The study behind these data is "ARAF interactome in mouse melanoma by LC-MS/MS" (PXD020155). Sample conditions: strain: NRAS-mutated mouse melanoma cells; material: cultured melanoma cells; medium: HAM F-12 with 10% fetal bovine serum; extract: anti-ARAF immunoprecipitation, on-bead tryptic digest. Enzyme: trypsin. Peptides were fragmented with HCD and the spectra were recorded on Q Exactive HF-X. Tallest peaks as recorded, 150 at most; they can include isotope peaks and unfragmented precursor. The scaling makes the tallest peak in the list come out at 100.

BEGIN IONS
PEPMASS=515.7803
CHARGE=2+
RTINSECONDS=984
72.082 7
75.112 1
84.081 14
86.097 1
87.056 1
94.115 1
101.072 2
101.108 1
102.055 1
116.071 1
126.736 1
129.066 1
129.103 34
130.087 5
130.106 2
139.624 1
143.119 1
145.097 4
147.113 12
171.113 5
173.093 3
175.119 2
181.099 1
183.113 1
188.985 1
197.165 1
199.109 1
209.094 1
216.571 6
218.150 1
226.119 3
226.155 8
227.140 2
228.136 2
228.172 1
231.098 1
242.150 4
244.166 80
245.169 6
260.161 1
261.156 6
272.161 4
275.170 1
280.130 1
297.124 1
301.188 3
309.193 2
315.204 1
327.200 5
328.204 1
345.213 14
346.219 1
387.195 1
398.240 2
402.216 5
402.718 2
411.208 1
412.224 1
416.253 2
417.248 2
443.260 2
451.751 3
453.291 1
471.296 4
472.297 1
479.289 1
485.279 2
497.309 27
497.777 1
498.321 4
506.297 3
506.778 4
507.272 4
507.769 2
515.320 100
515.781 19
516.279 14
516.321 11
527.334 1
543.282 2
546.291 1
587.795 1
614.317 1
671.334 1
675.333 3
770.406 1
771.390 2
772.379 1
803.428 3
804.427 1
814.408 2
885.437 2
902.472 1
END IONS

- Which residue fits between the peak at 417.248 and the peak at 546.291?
  The residue matching the gap of 129.043 is glutamate (E), residue mass 129.043.

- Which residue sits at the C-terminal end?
  Lysine (K)

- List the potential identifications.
  GAVKEEGVNK (prob. 99%)

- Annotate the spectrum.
  129.103 y1-H2O, 515.781 parent^2, 516.279 parent^2+i, 84.081 imm. K-NH3, 147.113 y1, 72.082 imm. V, 261.156 y2, 130.087 y1-NH3, 402.216 y7^2, 506.778 parent-H2O^2, 507.272 parent-NH3^2, 675.333 y6, 451.751 y8^2, 803.428 y7, 130.106 y1-H2O+i, 101.072 a2, 417.248 y4, 228.136 b3, 485.279 b5, 507.769 parent-NH3^2+i, 402.718 y7^2+i, 546.291 y5, 614.317 b6, 129.066 b2, 804.427 y7+i, 87.056 imm. N, 671.334 b7, 101.108 imm. K, 102.055 imm. E, 770.406 b8

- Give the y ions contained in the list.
  y1, y2, y4, y5, y6, y7 and y8.

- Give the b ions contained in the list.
  b2, b3, b5, b6, b7 and b8.